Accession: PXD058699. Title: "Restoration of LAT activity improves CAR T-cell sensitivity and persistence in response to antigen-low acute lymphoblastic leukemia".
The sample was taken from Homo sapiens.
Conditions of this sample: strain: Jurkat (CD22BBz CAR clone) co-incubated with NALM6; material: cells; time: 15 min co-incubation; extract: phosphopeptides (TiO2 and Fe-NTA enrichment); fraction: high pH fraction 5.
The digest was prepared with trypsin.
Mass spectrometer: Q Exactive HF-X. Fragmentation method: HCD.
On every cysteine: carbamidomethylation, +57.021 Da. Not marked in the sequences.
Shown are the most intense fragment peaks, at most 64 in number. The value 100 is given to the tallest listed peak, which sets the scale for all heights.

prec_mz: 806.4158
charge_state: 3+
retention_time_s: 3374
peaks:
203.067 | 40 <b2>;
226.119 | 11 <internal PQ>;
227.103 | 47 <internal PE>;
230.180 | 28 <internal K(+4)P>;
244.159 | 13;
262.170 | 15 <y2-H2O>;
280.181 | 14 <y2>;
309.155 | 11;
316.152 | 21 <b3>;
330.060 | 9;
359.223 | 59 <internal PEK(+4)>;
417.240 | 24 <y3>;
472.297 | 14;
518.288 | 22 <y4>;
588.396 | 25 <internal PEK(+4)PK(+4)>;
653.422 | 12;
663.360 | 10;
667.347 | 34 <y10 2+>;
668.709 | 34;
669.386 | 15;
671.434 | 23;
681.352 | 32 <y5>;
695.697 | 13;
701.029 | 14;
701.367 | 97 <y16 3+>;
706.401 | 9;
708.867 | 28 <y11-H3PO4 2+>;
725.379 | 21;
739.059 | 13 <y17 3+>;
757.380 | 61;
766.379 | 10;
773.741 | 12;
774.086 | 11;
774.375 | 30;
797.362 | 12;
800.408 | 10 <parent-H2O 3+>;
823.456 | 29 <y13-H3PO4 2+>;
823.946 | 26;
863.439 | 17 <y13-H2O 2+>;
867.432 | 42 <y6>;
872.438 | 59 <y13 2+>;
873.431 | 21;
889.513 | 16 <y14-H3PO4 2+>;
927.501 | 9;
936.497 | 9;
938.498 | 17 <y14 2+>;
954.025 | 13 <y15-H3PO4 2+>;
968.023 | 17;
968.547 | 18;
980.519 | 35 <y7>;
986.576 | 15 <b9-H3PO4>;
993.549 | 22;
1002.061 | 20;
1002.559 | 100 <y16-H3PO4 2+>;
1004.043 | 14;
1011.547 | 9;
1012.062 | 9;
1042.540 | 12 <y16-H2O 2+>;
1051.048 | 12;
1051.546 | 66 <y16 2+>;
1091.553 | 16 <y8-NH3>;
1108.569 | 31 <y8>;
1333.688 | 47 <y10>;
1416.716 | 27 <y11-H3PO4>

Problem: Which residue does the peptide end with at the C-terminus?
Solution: The residue is lysine (K).

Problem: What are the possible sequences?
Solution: SDIPEK(+4)PK(+4)T(ph)PQQLWYTHEK(+4)
Confidence: almost certain
Runners-up: none